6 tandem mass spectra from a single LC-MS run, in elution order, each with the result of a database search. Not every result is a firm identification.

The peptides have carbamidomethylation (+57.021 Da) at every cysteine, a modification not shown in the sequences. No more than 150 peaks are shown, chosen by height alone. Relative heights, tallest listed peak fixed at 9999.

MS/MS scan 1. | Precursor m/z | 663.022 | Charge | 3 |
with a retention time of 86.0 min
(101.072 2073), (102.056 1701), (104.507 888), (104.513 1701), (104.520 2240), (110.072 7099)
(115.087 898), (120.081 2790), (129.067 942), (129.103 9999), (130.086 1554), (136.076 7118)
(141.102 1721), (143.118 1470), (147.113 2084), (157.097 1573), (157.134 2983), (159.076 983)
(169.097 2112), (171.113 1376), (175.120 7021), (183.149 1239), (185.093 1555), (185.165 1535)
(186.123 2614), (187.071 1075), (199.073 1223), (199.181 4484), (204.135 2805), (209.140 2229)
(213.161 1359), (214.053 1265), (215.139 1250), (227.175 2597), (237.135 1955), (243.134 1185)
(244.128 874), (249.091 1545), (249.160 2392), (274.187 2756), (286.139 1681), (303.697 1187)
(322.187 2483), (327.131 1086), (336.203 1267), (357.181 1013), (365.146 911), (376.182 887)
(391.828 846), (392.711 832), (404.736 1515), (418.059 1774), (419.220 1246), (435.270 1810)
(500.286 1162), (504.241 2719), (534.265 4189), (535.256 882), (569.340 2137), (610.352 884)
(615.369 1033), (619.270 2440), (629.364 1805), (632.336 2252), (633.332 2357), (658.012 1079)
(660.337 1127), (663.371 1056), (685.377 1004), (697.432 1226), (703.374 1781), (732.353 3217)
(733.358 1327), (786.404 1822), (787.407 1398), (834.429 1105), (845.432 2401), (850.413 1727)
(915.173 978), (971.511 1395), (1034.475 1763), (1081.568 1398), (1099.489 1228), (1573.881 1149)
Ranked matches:
#1 RIEVAKENTTIIDGAGDGK [0.99]
Modifications: none
Backbone bonds with an ion: 9 of 18
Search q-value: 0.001
Peaks accounted for: y1 = 147.113; y2 = 204.135; y4 = 376.182; y6 = 504.241; y7 = 619.270; y8 = 732.353; y9 = 845.432; b5 = 569.340; b6 = 697.432; y1-H2O = 129.103; y1-NH3 = 130.086; y2-H2O = 186.123; y16-NH3^2 = 786.404; b7-H2O^2 = 404.736; imm E = 102.056; y8 13C = 733.358

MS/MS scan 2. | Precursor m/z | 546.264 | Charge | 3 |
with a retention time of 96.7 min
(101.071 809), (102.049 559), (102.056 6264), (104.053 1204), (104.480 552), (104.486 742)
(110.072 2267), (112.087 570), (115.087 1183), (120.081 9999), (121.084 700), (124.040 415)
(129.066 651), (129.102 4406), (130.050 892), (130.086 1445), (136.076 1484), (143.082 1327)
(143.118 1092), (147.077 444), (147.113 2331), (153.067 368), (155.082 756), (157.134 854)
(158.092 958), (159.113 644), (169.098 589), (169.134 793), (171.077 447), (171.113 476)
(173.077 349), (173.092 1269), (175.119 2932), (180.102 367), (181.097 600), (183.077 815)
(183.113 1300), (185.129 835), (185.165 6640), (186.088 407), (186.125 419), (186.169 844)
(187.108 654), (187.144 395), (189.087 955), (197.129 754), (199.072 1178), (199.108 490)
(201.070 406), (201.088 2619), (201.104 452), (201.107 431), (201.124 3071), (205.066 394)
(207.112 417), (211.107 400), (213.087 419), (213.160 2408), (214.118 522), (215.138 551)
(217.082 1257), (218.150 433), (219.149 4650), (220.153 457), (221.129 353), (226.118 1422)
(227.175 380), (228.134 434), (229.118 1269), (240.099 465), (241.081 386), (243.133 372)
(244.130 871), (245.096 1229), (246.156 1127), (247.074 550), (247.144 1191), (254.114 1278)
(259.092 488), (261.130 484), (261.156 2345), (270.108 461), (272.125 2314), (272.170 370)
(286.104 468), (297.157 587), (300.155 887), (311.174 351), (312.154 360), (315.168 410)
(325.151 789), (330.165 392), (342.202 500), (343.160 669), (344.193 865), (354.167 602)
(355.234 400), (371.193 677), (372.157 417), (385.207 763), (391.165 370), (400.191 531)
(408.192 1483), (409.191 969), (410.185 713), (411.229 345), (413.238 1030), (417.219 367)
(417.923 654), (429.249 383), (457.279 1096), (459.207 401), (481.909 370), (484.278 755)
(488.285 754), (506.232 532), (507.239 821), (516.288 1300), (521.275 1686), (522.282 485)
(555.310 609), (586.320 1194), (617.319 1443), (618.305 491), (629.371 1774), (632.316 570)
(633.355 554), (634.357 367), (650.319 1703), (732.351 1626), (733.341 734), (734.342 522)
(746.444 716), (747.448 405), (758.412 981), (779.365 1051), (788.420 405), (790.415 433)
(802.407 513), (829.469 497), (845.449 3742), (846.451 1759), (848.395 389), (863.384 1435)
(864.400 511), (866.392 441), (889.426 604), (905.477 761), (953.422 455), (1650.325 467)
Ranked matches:
#1 LVEAAAESSEELM[+15.9949]NK [0.99]
Modifications: oxidation on M13
Backbone bonds with an ion: 13 of 14
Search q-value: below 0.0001
Peaks accounted for: y1 = 147.113; y2 = 261.156; y3 = 408.192; y4 = 521.275; y5 = 650.319; y6 = 779.365; y7 = 866.392; y8 = 953.422; b2 = 213.160; b3 = 342.202; b4 = 413.238; b5 = 484.278; b6 = 555.310; y1-H2O = 129.102; y1-NH3 = 130.086; y2-NH3 = 244.130; y3-CH4SO = 344.193; y3-NH3 = 391.165; y4-CH4SO = 457.279; y5-CH4SO = 586.320; y8-CH4SO = 889.426; a2 = 185.165; int AAA = 214.118; int EAA-H2O = 254.114; int EAA = 272.125; int VEA = 300.155; int EAAA = 343.160; int VEAA = 371.193; int SEEL = 459.207; imm E = 102.056; imm M = 104.053; a2 13C = 186.169; y4 13C = 522.282

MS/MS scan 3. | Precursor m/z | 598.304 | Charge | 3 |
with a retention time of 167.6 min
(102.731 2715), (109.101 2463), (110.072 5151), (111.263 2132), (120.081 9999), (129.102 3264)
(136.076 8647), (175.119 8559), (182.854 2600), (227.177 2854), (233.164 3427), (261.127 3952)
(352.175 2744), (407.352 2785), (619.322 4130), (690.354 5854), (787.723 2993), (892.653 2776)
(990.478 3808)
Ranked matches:
#1 HEPALALAGGADGMDLVR [0.60]
#2 something unlisted [0.40]
Peaks accounted for: y1 = 175.119; y6 = 690.354; y10 = 990.478; b6 = 619.322; imm H = 110.072

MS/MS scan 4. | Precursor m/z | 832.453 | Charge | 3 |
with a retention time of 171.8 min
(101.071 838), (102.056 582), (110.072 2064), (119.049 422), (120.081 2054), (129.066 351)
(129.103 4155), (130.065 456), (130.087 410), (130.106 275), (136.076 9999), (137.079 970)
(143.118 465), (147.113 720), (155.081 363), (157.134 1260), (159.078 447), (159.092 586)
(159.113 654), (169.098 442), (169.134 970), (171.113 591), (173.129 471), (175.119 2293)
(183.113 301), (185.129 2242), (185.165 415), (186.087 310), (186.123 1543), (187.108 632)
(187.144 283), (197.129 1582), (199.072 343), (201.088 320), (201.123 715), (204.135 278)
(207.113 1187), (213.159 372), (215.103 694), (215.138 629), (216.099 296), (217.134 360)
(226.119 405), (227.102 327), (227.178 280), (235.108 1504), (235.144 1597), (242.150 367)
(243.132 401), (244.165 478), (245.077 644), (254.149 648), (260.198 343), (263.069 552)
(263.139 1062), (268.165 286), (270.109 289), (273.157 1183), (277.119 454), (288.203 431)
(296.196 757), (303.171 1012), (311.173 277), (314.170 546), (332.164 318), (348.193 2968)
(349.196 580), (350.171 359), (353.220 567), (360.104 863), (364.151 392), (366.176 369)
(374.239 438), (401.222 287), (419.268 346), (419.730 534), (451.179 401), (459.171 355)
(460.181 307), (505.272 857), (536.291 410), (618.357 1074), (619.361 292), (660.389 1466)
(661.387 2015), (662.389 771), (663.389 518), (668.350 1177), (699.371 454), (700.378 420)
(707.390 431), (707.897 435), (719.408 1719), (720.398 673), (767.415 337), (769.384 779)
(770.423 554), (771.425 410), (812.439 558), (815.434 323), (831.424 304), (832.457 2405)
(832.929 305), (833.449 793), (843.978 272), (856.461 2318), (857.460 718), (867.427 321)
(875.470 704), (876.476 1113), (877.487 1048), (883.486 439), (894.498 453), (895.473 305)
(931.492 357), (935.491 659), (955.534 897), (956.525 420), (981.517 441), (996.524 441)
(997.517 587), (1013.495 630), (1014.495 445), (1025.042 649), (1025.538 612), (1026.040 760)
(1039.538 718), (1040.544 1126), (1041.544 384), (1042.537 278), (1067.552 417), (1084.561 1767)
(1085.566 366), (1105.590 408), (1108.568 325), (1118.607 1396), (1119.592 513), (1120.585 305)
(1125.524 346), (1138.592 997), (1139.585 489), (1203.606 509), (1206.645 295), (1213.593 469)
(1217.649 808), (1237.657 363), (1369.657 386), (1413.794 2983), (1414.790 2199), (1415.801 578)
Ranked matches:
#1 LAYVSFESGKPVVYVHTLATSAR [0.90]
Modifications: none
Backbone bonds with an ion: 13 of 22
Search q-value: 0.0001
Peaks accounted for: y1 = 175.119; y5 = 505.272; y6 = 618.357; y7 = 719.408; y8 = 856.461; y9 = 955.534; y10 = 1118.607; y11 = 1217.649; y13 = 1413.794; y13^2 = 707.390; y18^2 = 981.517; y19^2 = 1025.042; b2 = 185.129; b3 = 348.193; y8-H2O^2 = 419.730; a2 = 157.134; int SGK = 273.157; int PVV = 296.196; int YVS = 350.171; int SFE = 364.151; int SFES = 451.179; imm E = 102.056; imm H = 110.072; imm F = 120.081; imm Y = 136.076; imm Y 13C = 137.079; b3 13C = 349.196; y6 13C = 619.361; y13^2 13C = 707.897; y8 13C = 857.460; y19^2 13C = 1025.538; y19^2 13C2 = 1026.040; y13 13C = 1414.790; y13 13C2 = 1415.801

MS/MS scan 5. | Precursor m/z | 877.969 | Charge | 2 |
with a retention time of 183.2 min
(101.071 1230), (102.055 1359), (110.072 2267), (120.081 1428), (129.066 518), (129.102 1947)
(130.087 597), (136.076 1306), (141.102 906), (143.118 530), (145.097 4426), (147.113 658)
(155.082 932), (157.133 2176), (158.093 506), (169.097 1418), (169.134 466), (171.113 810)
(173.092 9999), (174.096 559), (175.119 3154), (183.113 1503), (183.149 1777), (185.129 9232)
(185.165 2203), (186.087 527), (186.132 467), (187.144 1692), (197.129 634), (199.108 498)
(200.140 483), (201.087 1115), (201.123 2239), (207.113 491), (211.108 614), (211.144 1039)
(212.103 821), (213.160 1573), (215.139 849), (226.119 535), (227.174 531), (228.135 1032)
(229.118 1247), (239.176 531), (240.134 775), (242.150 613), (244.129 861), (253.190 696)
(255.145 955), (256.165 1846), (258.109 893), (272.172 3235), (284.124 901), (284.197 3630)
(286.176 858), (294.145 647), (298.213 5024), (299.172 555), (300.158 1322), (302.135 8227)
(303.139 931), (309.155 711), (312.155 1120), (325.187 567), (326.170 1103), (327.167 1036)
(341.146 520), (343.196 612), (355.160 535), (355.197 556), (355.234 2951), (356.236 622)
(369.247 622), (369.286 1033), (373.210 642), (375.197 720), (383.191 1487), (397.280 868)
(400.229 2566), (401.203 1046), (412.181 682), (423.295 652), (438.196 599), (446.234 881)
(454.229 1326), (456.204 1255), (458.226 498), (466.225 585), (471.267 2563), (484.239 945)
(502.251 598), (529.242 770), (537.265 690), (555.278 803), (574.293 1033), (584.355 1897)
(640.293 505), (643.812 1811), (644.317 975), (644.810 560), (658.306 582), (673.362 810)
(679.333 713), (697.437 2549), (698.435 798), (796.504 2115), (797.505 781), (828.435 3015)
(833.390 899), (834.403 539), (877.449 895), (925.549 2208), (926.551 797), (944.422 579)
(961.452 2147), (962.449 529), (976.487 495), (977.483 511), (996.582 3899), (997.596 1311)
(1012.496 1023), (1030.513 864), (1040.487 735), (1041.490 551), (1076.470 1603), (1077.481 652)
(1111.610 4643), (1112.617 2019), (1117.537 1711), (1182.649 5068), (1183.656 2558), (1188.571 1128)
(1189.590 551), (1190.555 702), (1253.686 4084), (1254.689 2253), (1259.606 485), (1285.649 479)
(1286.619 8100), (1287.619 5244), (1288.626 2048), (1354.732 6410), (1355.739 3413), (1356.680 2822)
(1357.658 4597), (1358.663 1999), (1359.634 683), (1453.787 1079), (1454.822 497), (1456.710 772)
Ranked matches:
#1 TAEVTAADAEVLLAQPR [0.99]
Modifications: none
Backbone bonds with an ion: 15 of 16
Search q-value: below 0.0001
Peaks accounted for: y1 = 175.119; y2 = 272.172; y3 = 400.229; y4 = 471.267; y5 = 584.355; y6 = 697.437; y7 = 796.504; y8 = 925.549; y9 = 996.582; y10 = 1111.610; y11 = 1182.649; y12 = 1253.686; y13 = 1354.732; b2 = 173.092; b3 = 302.135; b4 = 401.203; b5 = 502.251; y1-NH3 = 158.093; y2-NH3 = 255.145; b2-H2O = 155.082; b3-H2O = 284.124; b4-H2O = 383.191; b5-H2O = 484.239; b6-H2O = 555.278; b11-H2O = 1040.487; a2 = 145.097; a4 = 373.210; int VT-H2O = 183.113; int VL-CO = 185.165; int AE = 201.087; int VT = 201.123; int EV-H2O = 211.108; int VL = 213.160; int QP = 226.119; int LL = 227.174; int EV = 229.118; int TAA = 244.129; int AAD = 258.109; int AEV = 300.158; int VTAA = 343.196; imm Q = 101.071; imm E = 102.055; b2 13C = 174.096; b3 13C = 303.139; y6 13C = 698.435; y7 13C = 797.505; y8 13C = 926.551; b11-H2O 13C = 1041.490; y10 13C = 1112.617; y11 13C = 1183.656; y12 13C = 1254.689; y13 13C = 1355.739
Further peaks fit a co-eluting peptide: IALVAPLDQCVQAAER [z=2] - b2 = 185.129; b3 = 298.213; y3 = 375.197; b4 = 397.280; y4 = 446.234; y5 = 574.293; y6 = 673.362; y7 = 833.390; y8 = 961.452; y11 = 1286.619; y12 = 1357.658

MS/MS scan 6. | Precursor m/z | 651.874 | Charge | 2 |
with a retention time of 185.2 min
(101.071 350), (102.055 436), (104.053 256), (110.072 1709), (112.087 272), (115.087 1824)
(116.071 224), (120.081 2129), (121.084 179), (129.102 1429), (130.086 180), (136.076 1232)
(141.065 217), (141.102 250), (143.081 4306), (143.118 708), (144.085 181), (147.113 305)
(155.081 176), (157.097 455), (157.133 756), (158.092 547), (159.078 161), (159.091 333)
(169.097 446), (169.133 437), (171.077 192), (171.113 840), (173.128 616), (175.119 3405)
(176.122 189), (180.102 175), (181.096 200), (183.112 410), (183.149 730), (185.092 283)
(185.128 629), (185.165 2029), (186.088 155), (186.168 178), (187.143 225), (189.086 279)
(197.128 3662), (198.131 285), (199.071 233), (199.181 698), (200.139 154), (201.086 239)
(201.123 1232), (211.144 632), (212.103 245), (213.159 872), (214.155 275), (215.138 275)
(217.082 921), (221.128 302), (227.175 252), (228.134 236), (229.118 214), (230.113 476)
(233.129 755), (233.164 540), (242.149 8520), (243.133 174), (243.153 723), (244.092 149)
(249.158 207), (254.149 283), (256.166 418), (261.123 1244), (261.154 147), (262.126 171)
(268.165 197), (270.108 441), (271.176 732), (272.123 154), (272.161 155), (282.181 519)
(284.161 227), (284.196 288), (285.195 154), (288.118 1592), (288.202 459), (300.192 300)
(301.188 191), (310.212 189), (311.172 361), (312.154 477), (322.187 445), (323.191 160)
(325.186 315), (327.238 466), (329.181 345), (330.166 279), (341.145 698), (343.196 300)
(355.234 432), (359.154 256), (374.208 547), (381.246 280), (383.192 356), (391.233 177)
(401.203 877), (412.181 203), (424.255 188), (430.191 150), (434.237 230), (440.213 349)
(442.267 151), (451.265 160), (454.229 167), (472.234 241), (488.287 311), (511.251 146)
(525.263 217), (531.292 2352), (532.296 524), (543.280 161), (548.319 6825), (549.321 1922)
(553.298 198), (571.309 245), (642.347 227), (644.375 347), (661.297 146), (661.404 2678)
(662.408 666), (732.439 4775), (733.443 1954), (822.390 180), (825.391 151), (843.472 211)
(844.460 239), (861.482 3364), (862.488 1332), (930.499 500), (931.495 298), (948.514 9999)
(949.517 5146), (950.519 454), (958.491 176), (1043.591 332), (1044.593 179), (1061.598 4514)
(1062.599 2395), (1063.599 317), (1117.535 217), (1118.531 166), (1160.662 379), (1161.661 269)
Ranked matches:
#1 AAVLSEALPYIR [0.99]
Modifications: none
Backbone bonds with an ion: 10 of 11
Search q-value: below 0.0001
Peaks accounted for: y1 = 175.119; y2 = 288.202; y3 = 451.265; y4 = 548.319; y5 = 661.404; y6 = 732.439; y7 = 861.482; y8 = 948.514; y9 = 1061.598; y10 = 1160.662; b2 = 143.081; b3 = 242.149; b4 = 355.234; b5 = 442.267; b6 = 571.309; b7 = 642.347; y1-NH3 = 158.092; y2-NH3 = 271.176; y3-NH3 = 434.237; y4-NH3 = 531.292; y5-NH3 = 644.375; y7-H2O = 843.472; y7-NH3 = 844.460; y8-H2O = 930.499; y9-H2O = 1043.591; b5-H2O = 424.255; b6-H2O = 553.298; a2 = 115.087; a3 = 214.155; a4 = 327.238; int AV-CO = 143.118; int AL-CO = 157.133; int AV = 171.113; int LS-CO = 173.128; int LS-H2O = 183.112; int LP-CO = 183.149; int AL = 185.128; int VL-CO = 185.165; int SE-CO = 189.086; int SE-H2O = 199.071; int EA = 201.086; int LS = 201.123; int LP = 211.144; int VL = 213.159; int SE = 217.082; int PY-CO = 233.129; int PY = 261.123; int SEA-H2O = 270.108; int ALP = 282.181; int AVL = 284.196; int SEA = 288.118; int VLS = 300.192; int LSE-H2O = 312.154; int LSE = 330.166; int LPY = 374.208; int LSEA = 401.203; imm E = 102.055; imm R-NH3 = 112.087; imm Y = 136.076; b2 13C = 144.085; y1 13C = 176.122; int VL-CO 13C = 186.168; b3 13C = 243.153; int PY 13C = 262.126; y4-NH3 13C = 532.296; y4 13C = 549.321; y5 13C = 662.408; y6 13C = 733.443; y7 13C = 862.488; y8-H2O 13C = 931.495; y8 13C = 949.517; y8 13C2 = 950.519; y9-H2O 13C = 1044.593; y9 13C = 1062.599; y9 13C2 = 1063.599; y10 13C = 1161.661

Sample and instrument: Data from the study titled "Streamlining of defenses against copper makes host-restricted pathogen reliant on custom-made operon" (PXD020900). Derived from Bordetella bronchiseptica. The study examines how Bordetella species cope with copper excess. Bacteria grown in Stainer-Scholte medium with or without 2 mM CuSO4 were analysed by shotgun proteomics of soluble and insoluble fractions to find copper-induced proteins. French press lysis; ultracentrifugation into soluble and insoluble fractions; short SDS-PAGE stacking, one gel slice per sample, in-gel trypsin digestion; nanoLC C18 500 mm, 170 min gradient; Q Exactive HCD top-15 DDA. Sample conditions: material: cells; medium: Stainer-Scholte medium. Protease for the digest: trypsin. Spectra were acquired on Q Exactive.